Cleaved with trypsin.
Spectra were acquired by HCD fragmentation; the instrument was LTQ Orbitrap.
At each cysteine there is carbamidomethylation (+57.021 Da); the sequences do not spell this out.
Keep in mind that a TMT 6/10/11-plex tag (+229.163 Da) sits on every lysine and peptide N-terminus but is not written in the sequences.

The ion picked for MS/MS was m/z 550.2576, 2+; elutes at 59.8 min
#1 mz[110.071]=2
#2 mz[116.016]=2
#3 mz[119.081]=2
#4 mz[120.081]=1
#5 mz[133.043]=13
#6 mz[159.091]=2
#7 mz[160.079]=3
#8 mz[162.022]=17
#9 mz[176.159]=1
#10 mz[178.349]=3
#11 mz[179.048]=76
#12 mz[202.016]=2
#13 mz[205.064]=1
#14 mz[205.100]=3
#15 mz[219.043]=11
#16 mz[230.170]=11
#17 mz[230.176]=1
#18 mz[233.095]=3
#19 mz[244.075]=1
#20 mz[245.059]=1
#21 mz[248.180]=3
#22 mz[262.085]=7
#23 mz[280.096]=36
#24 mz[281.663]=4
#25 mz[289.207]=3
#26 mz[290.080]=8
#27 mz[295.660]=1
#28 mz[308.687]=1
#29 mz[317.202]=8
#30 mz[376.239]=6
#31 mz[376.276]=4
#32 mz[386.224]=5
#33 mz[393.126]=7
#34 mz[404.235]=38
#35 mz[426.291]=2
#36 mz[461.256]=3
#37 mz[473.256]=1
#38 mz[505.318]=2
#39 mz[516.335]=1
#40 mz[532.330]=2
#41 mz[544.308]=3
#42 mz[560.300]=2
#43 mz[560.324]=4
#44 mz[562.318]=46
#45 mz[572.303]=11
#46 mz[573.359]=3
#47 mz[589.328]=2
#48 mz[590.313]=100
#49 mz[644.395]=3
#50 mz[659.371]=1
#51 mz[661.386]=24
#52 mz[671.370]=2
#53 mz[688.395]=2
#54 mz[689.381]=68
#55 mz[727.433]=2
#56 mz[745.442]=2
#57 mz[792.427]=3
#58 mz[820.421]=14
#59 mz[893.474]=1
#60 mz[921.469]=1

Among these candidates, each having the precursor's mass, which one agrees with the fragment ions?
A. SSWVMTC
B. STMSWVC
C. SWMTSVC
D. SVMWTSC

A

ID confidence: firm, 99%
Peak annotations: [(590.31, "b(3)"), (179.05, "y(1)"), (689.38, "b(4)"), (562.32, "a(3)"), (404.24, "b(2)"), (280.10, "y(2)"), (661.39, "a(4)"), (820.42, "b(5)"), (133.04, "imm C(cam)"), (572.30, "b(3)-H2O"), (230.17, "tag ion"), (317.20, "b(1)"), (393.13, "y(3)-H2O"), (262.09, "y(2)-H2O"), (376.24, "a(2)"), (386.22, "b(2)-H2O"), (792.43, "a(5)"), (205.10, "int(MT-CO)"), (233.10, "int(MT)"), (289.21, "a(1)"), (159.09, "imm W"), (671.37, "b(4)-H2O"), (893.47, "a(6)"), (921.47, "b(6)")]